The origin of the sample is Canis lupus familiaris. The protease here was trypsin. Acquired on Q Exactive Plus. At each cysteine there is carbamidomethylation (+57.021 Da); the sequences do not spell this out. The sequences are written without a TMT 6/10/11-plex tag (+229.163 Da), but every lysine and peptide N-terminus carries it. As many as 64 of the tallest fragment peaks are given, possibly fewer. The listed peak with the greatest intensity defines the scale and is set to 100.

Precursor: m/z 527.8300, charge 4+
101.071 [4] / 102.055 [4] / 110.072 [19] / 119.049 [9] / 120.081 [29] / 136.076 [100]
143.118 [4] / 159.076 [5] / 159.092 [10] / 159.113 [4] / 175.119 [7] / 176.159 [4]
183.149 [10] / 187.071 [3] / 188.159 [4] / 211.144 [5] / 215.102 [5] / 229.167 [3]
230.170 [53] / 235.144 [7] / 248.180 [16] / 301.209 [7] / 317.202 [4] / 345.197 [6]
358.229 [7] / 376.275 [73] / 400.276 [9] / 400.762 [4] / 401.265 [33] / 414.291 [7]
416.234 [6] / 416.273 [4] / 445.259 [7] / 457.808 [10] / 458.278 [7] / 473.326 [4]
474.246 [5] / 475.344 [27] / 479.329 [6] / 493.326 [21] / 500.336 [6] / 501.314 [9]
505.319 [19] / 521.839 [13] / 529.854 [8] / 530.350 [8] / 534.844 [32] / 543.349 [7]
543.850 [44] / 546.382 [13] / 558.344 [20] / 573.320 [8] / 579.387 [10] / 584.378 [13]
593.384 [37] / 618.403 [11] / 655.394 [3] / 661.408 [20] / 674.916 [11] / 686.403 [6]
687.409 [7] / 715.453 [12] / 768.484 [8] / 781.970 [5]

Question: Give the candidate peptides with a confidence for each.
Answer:
1) VKDLATVYVDAVK: 99%

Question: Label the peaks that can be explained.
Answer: y_1 = 376.275, y_2 = 475.344, y_3 = 546.382, y_4 = 661.408, b_3²⁺ = 401.265, b_4²⁺ = 457.808, b_5²⁺ = 493.326, b_6²⁺ = 543.850, b_7²⁺ = 593.384, b_8²⁺ = 674.916, b_10²⁺ = 781.970, b_6-H2O²⁺ = 534.844, b_7-H2O²⁺ = 584.378, internal DA-CO = 159.076, internal DA = 187.071, internal VD = 215.102, imm. Y = 136.076, cleaved tag = 230.170

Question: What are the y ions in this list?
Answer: y1, y2, y3 and y4.

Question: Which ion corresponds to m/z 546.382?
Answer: At m/z 546.382 the ion is y_3, which denotes the last 3 residues (AVK), charge 1+.

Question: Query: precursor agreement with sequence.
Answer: The calculated m/z equals 527.8288; accordingly, the error equals +2.3 ppm.

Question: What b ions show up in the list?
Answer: b3, b4, b5, b6, b7, b8 and b10.